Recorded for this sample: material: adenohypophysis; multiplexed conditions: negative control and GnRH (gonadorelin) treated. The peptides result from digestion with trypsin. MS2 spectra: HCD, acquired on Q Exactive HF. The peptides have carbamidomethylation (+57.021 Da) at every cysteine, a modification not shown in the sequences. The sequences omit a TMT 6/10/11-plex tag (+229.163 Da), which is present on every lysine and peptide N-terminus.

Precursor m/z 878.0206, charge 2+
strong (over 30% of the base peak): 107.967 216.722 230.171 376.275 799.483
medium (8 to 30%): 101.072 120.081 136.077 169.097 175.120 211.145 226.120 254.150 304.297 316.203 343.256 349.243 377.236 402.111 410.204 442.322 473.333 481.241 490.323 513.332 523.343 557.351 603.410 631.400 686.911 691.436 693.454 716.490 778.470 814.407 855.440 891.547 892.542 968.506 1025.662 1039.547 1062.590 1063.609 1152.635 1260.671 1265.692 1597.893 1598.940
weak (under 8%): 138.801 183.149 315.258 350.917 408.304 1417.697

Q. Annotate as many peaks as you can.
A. 376.275: y1 +K, 523.343: y2 +F, 693.454: y4 +GL, 968.506: y6 +CD, 1039.547: y7 +A, 1152.635: y8 +L, 1265.692: y9 +L, 377.236: b1 +F, 490.323: b2 +I, 603.410: b3 +L, 716.490: b4 +L, 1062.590: b7 +ACD, 349.243: a1, 120.081: F immonium, 230.171: tag ion

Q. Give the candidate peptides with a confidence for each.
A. FILLACDGLFK
How sure: secure, 99%